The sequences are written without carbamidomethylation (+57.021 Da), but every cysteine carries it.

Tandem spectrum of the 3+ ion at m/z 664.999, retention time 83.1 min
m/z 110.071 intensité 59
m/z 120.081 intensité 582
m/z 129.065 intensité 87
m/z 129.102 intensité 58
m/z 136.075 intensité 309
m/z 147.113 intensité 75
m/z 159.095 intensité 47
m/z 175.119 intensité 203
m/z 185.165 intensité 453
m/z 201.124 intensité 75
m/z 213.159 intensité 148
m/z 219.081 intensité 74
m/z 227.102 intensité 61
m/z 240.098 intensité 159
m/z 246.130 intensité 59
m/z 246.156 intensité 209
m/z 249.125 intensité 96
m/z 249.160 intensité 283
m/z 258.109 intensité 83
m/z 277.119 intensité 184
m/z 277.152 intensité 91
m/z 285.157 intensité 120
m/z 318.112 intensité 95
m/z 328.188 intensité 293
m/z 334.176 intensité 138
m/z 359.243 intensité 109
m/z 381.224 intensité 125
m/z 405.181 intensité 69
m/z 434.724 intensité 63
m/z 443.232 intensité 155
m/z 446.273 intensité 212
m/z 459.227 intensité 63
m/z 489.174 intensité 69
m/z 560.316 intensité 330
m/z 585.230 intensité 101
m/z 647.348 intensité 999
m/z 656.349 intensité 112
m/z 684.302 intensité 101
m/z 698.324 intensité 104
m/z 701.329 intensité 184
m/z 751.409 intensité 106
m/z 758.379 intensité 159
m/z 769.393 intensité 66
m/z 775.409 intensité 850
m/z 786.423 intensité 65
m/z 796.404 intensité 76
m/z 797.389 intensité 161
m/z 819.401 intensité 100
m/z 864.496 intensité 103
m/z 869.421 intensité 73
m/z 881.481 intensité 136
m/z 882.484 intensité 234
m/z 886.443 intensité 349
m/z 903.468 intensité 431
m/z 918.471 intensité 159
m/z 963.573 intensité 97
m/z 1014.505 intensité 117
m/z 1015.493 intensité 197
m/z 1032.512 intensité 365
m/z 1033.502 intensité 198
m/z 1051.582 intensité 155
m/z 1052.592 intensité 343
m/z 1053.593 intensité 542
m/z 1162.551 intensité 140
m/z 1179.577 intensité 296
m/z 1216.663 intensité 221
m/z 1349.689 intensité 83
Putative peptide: VLDMANGLFEQQSNSLAR
Certainty: 99%
PTMs: none; Elemental formula: C84H137N25O29S; Intensity explained: 64%; Source protein: GOLD domain-containing protein (TGME49_237250, S8EZI3); Protein positions: 195-212; Protein's organism: Toxoplasma gondii; Residues the ladder does not order: V1-L2, A5-N6
Annotation:
| m/z | ion |
|---|---|
| 175.12 | y1 +R |
| 246.16 | y2 +A |
| 359.24 | y3 +L |
| 446.27 | y4 +S |
| 560.32 | y5 +N |
| 647.35 | y6 +S |
| 775.41 | y7 +Q |
| 903.47 | y8 +Q |
| 1032.51 | y9 +E |
| 1179.58 | y10 +F |
| 1349.69 | y12 +GL |
| 213.16 | b2 +VL |
| 328.19 | b3 +D |
| 459.23 | b4 +M |
| 701.33 | b7 +ANG |
| 758.38 | y7-NH3 |
| 886.44 | y8-NH3 |
| 443.23 | y8-H2O++ |
| 1014.51 | y9-H2O |
| 1015.49 | y9-NH3 |
| 1162.55 | y10-NH3 |
| 684.30 | b7-NH3 |
| 796.40 | b8-H2O |
| 797.39 | b8-NH3 |
| 185.17 | a2 |
| 201.12 | int SL |
| 240.10 | int EQ-H2O |
| 249.13 | int FE-CO |
| 258.11 | int EQ |
| 277.12 | int FE |
| 285.16 | int NGL |
| 318.11 | int DMA |
| 405.18 | int FEQ |
| 120.08 | imm(F) |

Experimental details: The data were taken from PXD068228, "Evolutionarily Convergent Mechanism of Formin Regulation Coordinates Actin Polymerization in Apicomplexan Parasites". The sample originates from Toxoplasma gondii ME49. Sample details: strain: ME49; extract: in-gel tryptic digest. Cleaved with trypsin. Spectrometer: Orbitrap Eclipse.